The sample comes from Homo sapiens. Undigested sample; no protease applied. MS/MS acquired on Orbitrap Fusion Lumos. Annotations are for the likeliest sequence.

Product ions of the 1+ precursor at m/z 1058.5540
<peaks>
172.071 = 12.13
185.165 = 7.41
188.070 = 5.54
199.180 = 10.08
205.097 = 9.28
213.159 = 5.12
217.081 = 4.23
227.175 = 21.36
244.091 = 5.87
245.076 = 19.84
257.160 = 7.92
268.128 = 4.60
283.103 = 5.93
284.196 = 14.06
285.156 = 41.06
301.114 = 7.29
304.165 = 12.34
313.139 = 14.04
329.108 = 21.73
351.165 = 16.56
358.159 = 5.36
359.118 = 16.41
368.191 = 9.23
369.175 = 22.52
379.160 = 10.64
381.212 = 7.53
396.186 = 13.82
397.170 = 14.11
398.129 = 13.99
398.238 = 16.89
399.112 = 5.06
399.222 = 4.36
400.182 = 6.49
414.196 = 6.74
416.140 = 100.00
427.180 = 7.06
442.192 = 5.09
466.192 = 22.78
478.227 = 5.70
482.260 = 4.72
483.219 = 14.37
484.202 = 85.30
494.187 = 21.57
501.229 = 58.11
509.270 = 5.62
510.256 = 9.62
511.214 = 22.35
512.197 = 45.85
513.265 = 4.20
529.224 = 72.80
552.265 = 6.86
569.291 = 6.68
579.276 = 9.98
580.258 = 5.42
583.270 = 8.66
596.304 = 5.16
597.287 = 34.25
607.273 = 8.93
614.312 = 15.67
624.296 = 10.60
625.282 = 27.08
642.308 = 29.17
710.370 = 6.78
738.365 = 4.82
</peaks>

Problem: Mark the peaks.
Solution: y1+ +W at 205.097, y2+ +V at 304.165, b2+ +DE at 245.076, b3+ +N at 359.118, b4+ +G at 416.140, b5+ +L at 529.224, b6+ +I at 642.308, b4-H2O+ at 398.129, b4-NH3+ at 399.112, b5-H2O+ at 511.214, b5-NH3+ at 512.197, b6-H2O+ at 624.296, b6-NH3+ at 625.282, b7-NH3+ at 738.365, a2+ at 217.081, a5+ at 501.229, a6+ at 614.312, internal-ENG-H2O at 283.103, internal-GLI at 284.196, internal-NGL at 285.156, internal-ENG at 301.114, internal-NGLI at 398.238, internal-ENGL at 414.196

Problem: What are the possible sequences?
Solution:
  DENGLIIVW	secure, 99%

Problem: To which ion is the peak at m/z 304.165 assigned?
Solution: The annotation at m/z 304.165 is y2+, which stands for the last 2 residues (VW), charge 1+.

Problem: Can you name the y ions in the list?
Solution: y1 and y2.

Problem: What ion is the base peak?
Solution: The identity of the m/z 416.140 peak is b4+: the first 4 residues (DENG), charge 1+.

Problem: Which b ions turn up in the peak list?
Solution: b2, b3, b4, b5 and b6.